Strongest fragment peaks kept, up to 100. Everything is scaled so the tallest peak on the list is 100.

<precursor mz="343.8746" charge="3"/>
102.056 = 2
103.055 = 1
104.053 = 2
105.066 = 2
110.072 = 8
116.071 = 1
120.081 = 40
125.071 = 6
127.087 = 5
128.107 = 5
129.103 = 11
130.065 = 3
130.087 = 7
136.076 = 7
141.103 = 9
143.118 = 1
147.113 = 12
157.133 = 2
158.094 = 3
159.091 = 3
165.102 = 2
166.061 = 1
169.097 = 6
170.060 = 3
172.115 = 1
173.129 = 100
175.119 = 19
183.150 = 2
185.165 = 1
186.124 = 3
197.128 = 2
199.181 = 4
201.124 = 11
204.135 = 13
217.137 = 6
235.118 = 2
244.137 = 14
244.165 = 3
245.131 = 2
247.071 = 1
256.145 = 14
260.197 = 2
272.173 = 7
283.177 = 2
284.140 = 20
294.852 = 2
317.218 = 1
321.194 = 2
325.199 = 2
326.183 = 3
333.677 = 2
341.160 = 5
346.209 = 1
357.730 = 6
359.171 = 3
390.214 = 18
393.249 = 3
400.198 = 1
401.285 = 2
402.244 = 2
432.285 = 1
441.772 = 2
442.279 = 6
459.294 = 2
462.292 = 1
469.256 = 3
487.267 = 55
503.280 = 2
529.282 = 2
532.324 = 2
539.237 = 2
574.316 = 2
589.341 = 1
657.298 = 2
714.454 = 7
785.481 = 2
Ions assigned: 147.113: y1; 260.197: y2; 432.285: y4; 714.454: y6; 357.730: y6^2; 785.481: y7; 393.249: y7^2; 441.772: y8^2; 294.852: y8^3; 245.131: b2; 129.103: y1-H2O; 130.087: y1-NH3; 326.183: b6-H2O^2; 217.137: a2; 120.081: F immonium
Proposed sequence: FPAPK(+57.02)ATLK 70%
Observed mass: 1028.602 Da

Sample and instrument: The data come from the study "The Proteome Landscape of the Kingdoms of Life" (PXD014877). Conditions of this sample: organism: Gallus gallus; fraction: high-pH fraction 7. The peptides result from digestion with trypsin. Precursors were fragmented using HCD; instrument: Q Exactive.